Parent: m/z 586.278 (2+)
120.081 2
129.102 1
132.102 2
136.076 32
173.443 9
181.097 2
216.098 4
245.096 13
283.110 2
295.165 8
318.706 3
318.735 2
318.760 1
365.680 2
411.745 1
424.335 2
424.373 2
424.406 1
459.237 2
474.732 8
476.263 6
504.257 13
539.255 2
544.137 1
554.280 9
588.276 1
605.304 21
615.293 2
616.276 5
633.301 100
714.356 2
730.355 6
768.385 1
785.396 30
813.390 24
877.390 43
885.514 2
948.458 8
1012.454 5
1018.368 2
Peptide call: REAFEPM(ox)YI (99%)
PTMs: oxidation on M7
Monoisotopic mass: 1170.5379 Da
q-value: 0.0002
Precursor neutral mass: 1170.541 Da
Peaks accounted for:
120.081 2 imm F
129.102 1 none
132.102 2 y(1)
136.076 32 imm Y
173.443 9 none
181.097 2 none
216.098 4 none
245.096 13 int. PM(ox)
283.110 2 none
295.165 8 y(2)
318.706 3 none
318.735 2 none
318.760 1 none
365.680 2 b(6)^2+
411.745 1 none
424.335 2 none
424.373 2 none
424.406 1 none
459.237 2 none
474.732 8 none
476.263 6 a(4)
504.257 13 b(4)
539.255 2 y(4)
544.137 1 none
554.280 9 parent-CH4SO^2+
588.276 1 none
605.304 21 a(5)
615.293 2 b(5)-H2O
616.276 5 b(5)-NH3
633.301 100 b(5)
714.356 2 none
730.355 6 b(6)
768.385 1 none
785.396 30 none
813.390 24 b(7)-CH4SO
877.390 43 b(7)
885.514 2 none
948.458 8 none
1012.454 5 none
1018.368 2 none

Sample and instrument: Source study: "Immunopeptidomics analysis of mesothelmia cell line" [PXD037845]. In terms of species, the sample is from Homo sapiens. Undigested sample; no protease applied. Instrument for these spectra: Orbitrap Fusion.